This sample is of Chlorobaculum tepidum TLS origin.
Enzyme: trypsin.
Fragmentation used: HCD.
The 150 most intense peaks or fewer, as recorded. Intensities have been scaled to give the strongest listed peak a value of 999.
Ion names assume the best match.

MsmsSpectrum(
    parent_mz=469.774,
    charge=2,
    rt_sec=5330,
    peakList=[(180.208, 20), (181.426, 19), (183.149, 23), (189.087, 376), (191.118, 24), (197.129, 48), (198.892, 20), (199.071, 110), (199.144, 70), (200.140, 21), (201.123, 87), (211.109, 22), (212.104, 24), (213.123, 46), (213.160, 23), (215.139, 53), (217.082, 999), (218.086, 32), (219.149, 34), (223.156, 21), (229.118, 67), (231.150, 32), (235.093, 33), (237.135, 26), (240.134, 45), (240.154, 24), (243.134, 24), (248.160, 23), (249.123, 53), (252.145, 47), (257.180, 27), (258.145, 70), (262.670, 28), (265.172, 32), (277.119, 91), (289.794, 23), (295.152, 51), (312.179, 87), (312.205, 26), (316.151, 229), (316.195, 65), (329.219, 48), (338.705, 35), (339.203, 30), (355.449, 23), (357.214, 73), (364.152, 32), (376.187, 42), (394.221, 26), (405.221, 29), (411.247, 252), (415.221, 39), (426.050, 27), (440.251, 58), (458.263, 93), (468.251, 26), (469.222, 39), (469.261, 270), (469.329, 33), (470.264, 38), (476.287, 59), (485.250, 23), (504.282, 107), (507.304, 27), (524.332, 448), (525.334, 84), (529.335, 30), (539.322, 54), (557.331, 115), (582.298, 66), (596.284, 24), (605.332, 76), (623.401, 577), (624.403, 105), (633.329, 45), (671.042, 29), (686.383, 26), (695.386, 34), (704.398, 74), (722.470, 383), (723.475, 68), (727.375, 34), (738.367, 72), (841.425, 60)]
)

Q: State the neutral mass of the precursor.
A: Evaluating 2 × (m/z − 1.00728) gives 937.533 Da.

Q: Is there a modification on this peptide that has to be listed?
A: Modifications to report: none.

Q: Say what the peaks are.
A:
312.179	y2
411.247	y3
524.332	y4
262.670	y4 2+
623.401	y5
312.205	y5 2+
722.470	y6
217.082	b2
316.151	b3
415.221	b4
295.152	y2-NH3
394.221	y3-NH3
507.304	y4-NH3
199.071	b2-H2O
189.087	a2
199.144	int VV
201.123	int EV-CO
211.109	int EV-H2O
213.160	int VL
229.118	int EV
237.135	int VH
218.086	b2 isotope
525.334	y4 isotope
624.403	y5 isotope
723.475	y6 isotope

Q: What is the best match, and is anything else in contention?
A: SEVVLVHR, very strong

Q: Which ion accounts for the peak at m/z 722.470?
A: At m/z 722.470: y6, corresponding to the last 6 residues (VVLVHR), charge 1+.

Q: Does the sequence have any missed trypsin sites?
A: No missed sites.